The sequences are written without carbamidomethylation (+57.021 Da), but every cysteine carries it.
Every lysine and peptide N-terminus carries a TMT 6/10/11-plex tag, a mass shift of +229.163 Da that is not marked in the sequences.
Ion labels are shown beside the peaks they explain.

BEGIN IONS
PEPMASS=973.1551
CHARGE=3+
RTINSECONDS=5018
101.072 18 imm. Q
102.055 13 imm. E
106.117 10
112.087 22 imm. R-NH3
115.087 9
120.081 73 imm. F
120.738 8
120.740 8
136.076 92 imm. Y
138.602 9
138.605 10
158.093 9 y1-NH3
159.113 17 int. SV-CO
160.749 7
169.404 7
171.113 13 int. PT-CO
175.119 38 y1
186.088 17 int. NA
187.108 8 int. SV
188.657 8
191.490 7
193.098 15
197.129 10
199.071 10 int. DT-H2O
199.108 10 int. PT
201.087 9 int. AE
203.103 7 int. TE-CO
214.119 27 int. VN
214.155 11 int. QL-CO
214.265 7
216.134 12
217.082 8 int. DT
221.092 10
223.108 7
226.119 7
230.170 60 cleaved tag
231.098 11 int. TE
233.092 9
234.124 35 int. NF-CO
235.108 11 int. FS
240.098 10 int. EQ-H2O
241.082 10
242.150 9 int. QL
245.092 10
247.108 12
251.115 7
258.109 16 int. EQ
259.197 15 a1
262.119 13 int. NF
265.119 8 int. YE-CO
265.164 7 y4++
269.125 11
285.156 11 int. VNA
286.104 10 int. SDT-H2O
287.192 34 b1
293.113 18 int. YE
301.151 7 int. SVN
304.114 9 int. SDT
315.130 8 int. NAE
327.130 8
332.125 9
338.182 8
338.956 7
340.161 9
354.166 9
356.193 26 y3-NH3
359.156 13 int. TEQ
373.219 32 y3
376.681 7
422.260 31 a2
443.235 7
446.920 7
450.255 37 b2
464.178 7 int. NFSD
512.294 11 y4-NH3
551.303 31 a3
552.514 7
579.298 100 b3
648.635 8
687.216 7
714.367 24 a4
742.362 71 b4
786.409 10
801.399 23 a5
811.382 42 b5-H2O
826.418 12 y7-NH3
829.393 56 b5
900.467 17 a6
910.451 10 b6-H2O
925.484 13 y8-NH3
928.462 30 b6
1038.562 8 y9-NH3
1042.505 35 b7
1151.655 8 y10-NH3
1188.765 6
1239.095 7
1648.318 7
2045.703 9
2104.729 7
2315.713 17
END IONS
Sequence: GYEYSVNFSDTEQLLVNAERPTR, 90%
Modified residues: only the fixed ones
Chemical formula: C125[13C]4H198N33[15N]O43
Calculated monoisotopic mass: 2916.4457 Da
Precursor error: -0.7 ppm
Cleavages seen: 10 of 22
Protein match: GM15464p (CG30122-RB, C7LAA5)
Organism: Drosophila melanogaster

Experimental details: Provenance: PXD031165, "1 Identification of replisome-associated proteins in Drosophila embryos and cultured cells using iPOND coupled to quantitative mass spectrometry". Source organism: Drosophila melanogaster. The sample: material: whole embryos; time: 3-5 h after egg laying (post-MZT); extract: iPOND streptavidin pull-down of EdU-labelled nascent chromatin; multiplexed conditions: EdU pulse and thymidine chase replicates. enzyme=trypsin. Spectra were acquired by HCD fragmentation.